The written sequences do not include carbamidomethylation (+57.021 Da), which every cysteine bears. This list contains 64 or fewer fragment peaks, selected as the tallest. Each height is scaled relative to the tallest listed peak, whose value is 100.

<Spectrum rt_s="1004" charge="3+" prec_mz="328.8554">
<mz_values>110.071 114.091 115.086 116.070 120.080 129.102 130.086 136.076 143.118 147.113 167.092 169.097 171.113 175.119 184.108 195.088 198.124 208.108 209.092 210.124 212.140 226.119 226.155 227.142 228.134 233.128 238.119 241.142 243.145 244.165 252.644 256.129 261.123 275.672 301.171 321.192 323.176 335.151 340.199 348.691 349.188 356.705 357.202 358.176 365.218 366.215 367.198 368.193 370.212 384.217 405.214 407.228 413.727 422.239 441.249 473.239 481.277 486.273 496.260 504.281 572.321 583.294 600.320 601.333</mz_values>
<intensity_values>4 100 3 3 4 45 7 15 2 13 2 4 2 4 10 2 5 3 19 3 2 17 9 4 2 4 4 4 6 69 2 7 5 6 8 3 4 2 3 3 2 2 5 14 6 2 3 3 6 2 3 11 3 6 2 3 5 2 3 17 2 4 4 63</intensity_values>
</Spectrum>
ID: (+42.01)-VNKPPYPK (prob. 99%)
PTMs: acetylation on the N-terminus; Calculated mass: 983.5440 Da; Share of listed intensity explained: 76%; Bonds covered: 7 of 7; Observed mass: 983.544 Da; Stretches of unproven order: none
Peaks accounted for:
mz,ion
114.091,a1
129.102,y1-H2O
130.086,y1-NH3
136.076,immonium Y
147.113,y1
226.155,y2-H2O
227.142,y2-NH3
228.134,a2
233.128,internal PY-CO
238.119,b2-H2O
241.142,b4 2+
243.145,internal NK
244.165,y2
252.644,y4 2+
256.129,b2
261.123,internal PY
301.171,y5 2+
323.176,precursor-NH3 3+
340.199,internal NKP
356.705,y6-NH3 2+
358.176,internal PPY
365.218,y6 2+
366.215,b3-H2O
367.198,b3-NH3
407.228,y3
413.727,y7-NH3 2+
422.239,y7 2+
481.277,b4
486.273,y4-H2O
504.281,y4
601.333,y5

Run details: Source organism: Homo sapiens. Proteins were cut into peptides with trypsin. Fragmented using HCD.